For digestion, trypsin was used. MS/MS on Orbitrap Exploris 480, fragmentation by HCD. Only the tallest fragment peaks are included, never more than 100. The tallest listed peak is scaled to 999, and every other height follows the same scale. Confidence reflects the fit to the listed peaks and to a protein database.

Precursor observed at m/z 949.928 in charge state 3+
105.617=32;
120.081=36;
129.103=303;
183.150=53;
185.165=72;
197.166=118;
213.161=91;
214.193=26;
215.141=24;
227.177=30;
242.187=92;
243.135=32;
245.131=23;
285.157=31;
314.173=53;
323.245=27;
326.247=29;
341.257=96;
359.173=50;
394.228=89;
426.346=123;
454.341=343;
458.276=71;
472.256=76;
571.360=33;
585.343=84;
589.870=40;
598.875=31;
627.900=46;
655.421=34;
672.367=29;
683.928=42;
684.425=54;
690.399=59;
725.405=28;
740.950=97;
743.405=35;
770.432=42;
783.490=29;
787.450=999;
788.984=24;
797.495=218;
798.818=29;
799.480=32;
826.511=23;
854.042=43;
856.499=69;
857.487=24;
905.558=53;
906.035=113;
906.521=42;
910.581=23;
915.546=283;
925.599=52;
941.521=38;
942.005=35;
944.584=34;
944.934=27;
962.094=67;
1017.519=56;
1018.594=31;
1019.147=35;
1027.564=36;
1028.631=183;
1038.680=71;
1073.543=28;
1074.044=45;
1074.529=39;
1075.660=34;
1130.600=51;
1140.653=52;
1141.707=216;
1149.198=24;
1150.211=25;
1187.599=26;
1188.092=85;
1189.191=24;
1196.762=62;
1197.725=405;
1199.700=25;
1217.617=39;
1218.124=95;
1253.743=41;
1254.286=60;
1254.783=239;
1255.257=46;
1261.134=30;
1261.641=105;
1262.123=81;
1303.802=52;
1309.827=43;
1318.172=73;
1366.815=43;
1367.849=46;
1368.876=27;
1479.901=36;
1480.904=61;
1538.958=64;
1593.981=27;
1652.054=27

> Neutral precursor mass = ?
2846.762 Da, where the mass equals 3 times (m/z − 1.00728).

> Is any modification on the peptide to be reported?
No modifications to list.

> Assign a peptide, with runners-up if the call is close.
{"KIVLPFNLISAIGNIILIKPPITGRF": 0.99}

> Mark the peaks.
imm F (120.081), int IV-28 (185.165), int IV (213.161), a2 (214.193), int IT (215.141), int LI (227.177), b2 (242.187), int PF (245.131), int IGN (285.157), b3-18 (323.245), int IVL (326.247), b3 (341.257), int PFN (359.173), y7^2+ (394.228), a4 (426.346), b4 (454.341), y8^2+ (458.276), int LPFN (472.256), y10^2+ (571.360), int PFNLI (585.343), b11-18^2+ (589.870), b11^2+ (598.875), y11^2+ (627.900), b12^2+ (655.421), b13^2+ (683.928), b13^2+ isotope (684.425), y6 (690.399), b14^2+ (740.950), y7-17 (770.432), y7 (787.450), b15-17^2+ (788.984), b15^2+ (797.495), y15^2+ (826.511), b16^2+ (854.042), y17^2+ (905.558), b17^2+ (910.581), y8 (915.546), b8 (925.599), y18^2+ (962.094), y9 (1028.631), b9 (1038.680), y20^2+ (1075.660), y10 (1141.707), y21^2+ (1149.198), y22-17^2+ (1189.191), b11 (1196.762), y22^2+ (1197.725), y11 (1254.783), y24^2+ (1303.802), b12 (1309.827), b14 (1480.904), y14 (1538.958), b15 (1593.981), y15 (1652.054)

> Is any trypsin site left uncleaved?
Count: 2. Location: after K1 and R25.

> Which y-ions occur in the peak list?
y6, y7, y8, y9, y10, y11, y14, y15, y17, y18, y20, y21, y22 and y24.

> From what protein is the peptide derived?
Conserved hypothetical archaeal protein (MMP0736, Q6LZ93, Methanococcus maripaludis), residues 59 to 84.